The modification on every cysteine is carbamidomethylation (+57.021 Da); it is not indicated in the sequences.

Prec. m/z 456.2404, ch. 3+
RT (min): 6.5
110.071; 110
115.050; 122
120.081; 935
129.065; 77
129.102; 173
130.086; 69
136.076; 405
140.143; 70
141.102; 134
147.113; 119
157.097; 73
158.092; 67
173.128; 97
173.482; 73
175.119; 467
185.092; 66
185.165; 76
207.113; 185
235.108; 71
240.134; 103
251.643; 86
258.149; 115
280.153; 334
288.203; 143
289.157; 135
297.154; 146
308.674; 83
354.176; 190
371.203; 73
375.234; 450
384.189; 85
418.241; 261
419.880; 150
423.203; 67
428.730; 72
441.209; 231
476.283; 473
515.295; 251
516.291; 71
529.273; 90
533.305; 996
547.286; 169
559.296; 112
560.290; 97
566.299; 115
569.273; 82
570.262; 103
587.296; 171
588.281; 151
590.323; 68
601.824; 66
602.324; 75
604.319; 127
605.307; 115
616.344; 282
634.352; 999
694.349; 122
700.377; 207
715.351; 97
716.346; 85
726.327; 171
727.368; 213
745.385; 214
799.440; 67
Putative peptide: QK[+114.0429]SFQTGTSIR
How sure: confident
Runners-up: none in contention
Mods: a diglycine remnant of ubiquitin on K2
Calculated monoisotopic mass: 1365.7001 Da
Mass error: -0.5 ppm
Intensity explained: 57%
Bonds covered: 8 of 10
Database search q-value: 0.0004
From protein: Protein transport protein Sec24A (Sec24a, Q3U2P1)
Neutral mass: 1365.699 Da
Residues whose order the peaks leave open: Q1-K2, S3-F4
Interpreted peaks:
110.071; 110 <none>
115.050; 122 <none>
120.081; 935 <immonium F>
129.065; 77 <none>
129.102; 173 <none>
130.086; 69 <none>
136.076; 405 <none>
140.143; 70 <none>
141.102; 134 <none>
147.113; 119 <none>
157.097; 73 <none>
158.092; 67 <y_1-NH3>
173.128; 97 <none>
173.482; 73 <none>
175.119; 467 <y_1>
185.092; 66 <none>
185.165; 76 <none>
207.113; 185 <int(SF-CO)>
235.108; 71 <int(SF)>
240.134; 103 <none>
251.643; 86 <none>
258.149; 115 <y_5-H2O 2+>
280.153; 334 <none>
288.203; 143 <y_2>
289.157; 135 <none>
297.154; 146 <none>
308.674; 83 <y_6-H2O 2+>
354.176; 190 <b_2-NH3>
371.203; 73 <b_2>
375.234; 450 <y_3>
384.189; 85 <none>
418.241; 261 <none>
419.880; 150 <none>
423.203; 67 <none>
428.730; 72 <none>
441.209; 231 <b_3-NH3>
476.283; 473 <y_4>
515.295; 251 <y_5-H2O>
516.291; 71 <none>
529.273; 90 <none>
533.305; 996 <y_5>
547.286; 169 <none>
559.296; 112 <none>
560.290; 97 <none>
566.299; 115 <none>
569.273; 82 <none>
570.262; 103 <none>
587.296; 171 <b_4-H2O>
588.281; 151 <b_4-NH3>
590.323; 68 <none>
601.824; 66 <none>
602.324; 75 <none>
604.319; 127 <none>
605.307; 115 <b_4>
616.344; 282 <y_6-H2O>
634.352; 999 <y_6>
694.349; 122 <none>
700.377; 207 <none>
715.351; 97 <b_5-H2O>
716.346; 85 <none>
726.327; 171 <none>
727.368; 213 <none>
745.385; 214 <y_7-NH3>
799.440; 67 <none>

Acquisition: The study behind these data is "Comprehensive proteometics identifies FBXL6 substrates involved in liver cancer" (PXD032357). The sample analysed here came from Mus musculus. Sample conditions: material: liver tissue; health: hepatocellular carcinoma. Cleavage enzyme: trypsin. Fragmentation: HCD; instrument: Orbitrap Fusion.